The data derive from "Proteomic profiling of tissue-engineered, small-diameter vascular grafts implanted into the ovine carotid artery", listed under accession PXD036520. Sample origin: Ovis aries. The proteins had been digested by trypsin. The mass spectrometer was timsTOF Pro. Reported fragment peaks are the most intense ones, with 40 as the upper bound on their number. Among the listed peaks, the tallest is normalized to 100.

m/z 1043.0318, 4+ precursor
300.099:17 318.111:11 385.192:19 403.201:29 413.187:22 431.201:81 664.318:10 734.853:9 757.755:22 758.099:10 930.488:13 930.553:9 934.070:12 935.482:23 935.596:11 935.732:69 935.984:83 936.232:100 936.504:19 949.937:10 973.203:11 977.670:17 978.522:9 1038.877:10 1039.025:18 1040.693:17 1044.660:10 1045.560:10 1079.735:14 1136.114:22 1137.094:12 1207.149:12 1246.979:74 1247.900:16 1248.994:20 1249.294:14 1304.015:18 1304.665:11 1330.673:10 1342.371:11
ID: EMGLPPETEAVLDKDMAAPPETEVIVPVRDMAPPPGIEK (confidence 60%)
Precursor neutral mass: 4168.098 Da
Peaks accounted for:
431.20  b4
1246.98  y35(3+)
403.20  a4
413.19  b4-H2O
757.76  y21(3+)
1136.11  y21(2+)
300.10  b3-H2O
1207.15  y23(2+)
318.11  b3
1038.88  y29(3+)
949.94  b18(2+)